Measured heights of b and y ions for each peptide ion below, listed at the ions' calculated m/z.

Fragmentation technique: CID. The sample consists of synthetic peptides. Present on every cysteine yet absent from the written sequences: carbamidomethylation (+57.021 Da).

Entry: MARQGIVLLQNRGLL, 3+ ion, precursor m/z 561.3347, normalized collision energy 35
229.658[4] y4²⁺
245.186[2] y2
302.207[2] y3
350.709[1] y6²⁺
378.713[2] b7²⁺
407.251[3] y7²⁺
435.255[8] b8²⁺
458.309[3] y4
463.793[4] y8²⁺
487.245[3] b4
491.797[24] b9²⁺
513.327[2] y9²⁺
544.266[8] b5
555.826[1] b10²⁺
572.352[7] y5
598.380[2] y11²⁺
612.848[3] b11²⁺
657.350[3] b6
662.409[4] y12²⁺
690.898[9] b12²⁺
700.410[15] y6
719.409[47] b13²⁺
756.419[4] b7
775.951[100] b14²⁺
813.494[5] y7
869.503[3] b8

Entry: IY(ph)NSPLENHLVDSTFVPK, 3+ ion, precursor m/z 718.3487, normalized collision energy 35
244.166[19] y2
339.695[1] y6²⁺
343.234[6] y3
357.121[33] b2
397.208[2] y7²⁺
446.742[2] y8²⁺
471.164[16] b3
490.302[5] y4
503.284[2] y9²⁺
558.196[27] b4
571.814[8] y10²⁺
574.742[20] b9²⁺
591.350[5] y5
628.835[25] y11²⁺
631.284[25] b10²⁺
655.249[8] b5
678.382[19] y6
680.818[17] b11²⁺
693.357[17] y12²⁺
738.332[13] b12²⁺
749.899[4] y13²⁺
768.333[8] b6
781.848[4] b13²⁺
793.409[19] y7
798.425[95] y14²⁺
832.372[3] b14²⁺
841.941[43] y15²⁺
892.477[38] y8
897.375[24] b7
898.963[100] y16²⁺
905.906[9] b15²⁺
955.440[12] b16²⁺
1003.967[4] b17²⁺
1005.562[25] y9
1011.418[12] b8
1020.477[46] y17²⁺
1142.620[4] y10
1148.477[2] b9
1256.663[1] y11
1261.561[3] b10

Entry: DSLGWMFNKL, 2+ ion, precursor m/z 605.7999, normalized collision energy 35
203.066[4] b2
260.197[17] y2
316.150[6] b3
326.678[2] y5²⁺
373.172[23] b4
374.240[22] y3
448.228[2] y7²⁺
504.770[44] y8²⁺
521.308[100] y4
540.253[79] b9²⁺
548.286[9] y9²⁺
559.251[77] b5
652.349[62] y5
690.292[42] b6
837.360[24] b7
838.428[37] y6
895.449[63] y7
951.403[34] b8
1008.534[10] y8
1079.498[34] b9

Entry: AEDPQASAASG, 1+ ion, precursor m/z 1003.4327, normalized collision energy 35
463.215[1] y6
541.225[5] b5
612.262[20] b6
688.326[27] y8
699.294[28] b7
770.332[62] b8
803.353[9] y9
841.369[100] b9
928.401[82] b10

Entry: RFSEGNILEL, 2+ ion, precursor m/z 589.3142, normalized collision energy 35
261.145[8] y2
374.229[11] y3
402.704[3] b7²⁺
459.246[17] b8²⁺
487.313[3] y4
520.251[2] b4
523.767[100] b9²⁺
691.316[4] b6
787.420[2] y7
804.400[25] b7
917.484[38] b8
1046.526[9] b9